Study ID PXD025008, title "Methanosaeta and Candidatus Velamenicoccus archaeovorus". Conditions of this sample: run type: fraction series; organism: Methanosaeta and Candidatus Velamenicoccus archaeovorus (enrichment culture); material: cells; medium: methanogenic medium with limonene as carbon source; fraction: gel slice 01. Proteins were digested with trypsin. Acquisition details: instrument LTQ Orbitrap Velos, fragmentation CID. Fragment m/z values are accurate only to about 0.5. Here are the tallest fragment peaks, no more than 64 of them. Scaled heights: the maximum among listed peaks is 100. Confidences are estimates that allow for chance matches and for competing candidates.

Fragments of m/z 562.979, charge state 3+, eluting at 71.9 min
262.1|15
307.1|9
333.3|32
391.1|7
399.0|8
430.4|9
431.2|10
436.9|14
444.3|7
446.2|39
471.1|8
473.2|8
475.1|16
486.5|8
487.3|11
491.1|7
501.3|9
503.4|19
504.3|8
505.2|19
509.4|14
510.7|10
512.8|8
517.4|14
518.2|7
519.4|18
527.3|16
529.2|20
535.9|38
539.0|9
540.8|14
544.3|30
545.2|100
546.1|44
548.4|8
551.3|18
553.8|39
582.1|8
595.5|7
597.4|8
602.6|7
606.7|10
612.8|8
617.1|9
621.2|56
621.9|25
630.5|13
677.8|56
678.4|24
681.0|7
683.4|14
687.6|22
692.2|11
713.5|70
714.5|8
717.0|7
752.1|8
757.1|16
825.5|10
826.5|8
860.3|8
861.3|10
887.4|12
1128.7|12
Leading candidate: AIQANIEM[+15.9949]LGALLASR
How sure: 0.90
Other contenders: nothing close
Mods: oxidation on M8; Calculated monoisotopic mass: 1685.9134 Da; Observed mass: 1685.915 Da; Order not shown by the fragments: A1-I2, Q3-N5, E7-M8
Matched peaks: 262.1 [y2], 333.3 [y3], 444.3 [b8^2], 446.2 [y4], 529.2 [b10^2], 539.0 [y10^2], 595.5 [y11^2], 621.2 [b12^2], 630.5 [y6], 677.8 [b13^2], 687.6 [y7], 713.5 [b14^2], 752.1 [y14^2], 757.1 [b15^2], 887.4 [b8], 1128.7 [b11]